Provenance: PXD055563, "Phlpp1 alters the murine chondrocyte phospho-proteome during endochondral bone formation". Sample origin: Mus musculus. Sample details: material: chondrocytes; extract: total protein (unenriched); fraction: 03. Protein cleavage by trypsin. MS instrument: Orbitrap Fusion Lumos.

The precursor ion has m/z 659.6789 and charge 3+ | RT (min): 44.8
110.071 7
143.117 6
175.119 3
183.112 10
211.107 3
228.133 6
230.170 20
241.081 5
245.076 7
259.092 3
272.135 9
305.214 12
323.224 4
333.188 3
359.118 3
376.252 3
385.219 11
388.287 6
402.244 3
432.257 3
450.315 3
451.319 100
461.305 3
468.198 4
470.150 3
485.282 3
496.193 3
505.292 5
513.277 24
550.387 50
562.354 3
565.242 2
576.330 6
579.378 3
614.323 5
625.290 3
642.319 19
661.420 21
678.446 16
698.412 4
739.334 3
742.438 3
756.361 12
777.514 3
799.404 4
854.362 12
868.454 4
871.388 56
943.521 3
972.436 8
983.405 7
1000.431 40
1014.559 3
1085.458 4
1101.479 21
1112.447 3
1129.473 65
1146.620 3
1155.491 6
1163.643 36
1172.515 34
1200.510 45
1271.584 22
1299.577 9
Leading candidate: RDIQENDEEAVQVK(+304.21) (prob. 99%)
Molecular formula: C76[13C]7H138N22[15N]2O31; Theoretical neutral mass: 1976.0135 Da; Precursor error: +0.7 ppm; Explained intensity: 79%; Bond coverage: 12 of 13; Organism: Mus musculus; Precursor neutral mass: 1976.015 Da
Fragment assignments:
228.133	internal VQ
241.081	internal EE-H2O
245.076	internal DE
259.092	internal EE
272.135	b2
305.214	whole tag
359.118	internal END
385.219	b3
451.319	y1
485.282	a4
513.277	b4
550.387	y2
565.242	b9++
614.323	a5
625.290	b5-NH3
642.319	b5
661.420	y3-NH3
678.446	y3
739.334	b6-NH3
756.361	b6
777.514	y4
854.362	b7-NH3
871.388	b7
972.436	a8
983.405	b8-NH3
1000.431	b8
1101.479	a9
1112.447	b9-NH3
1129.473	b9
1172.515	a10
1200.510	b10
1271.584	a11
1299.577	b11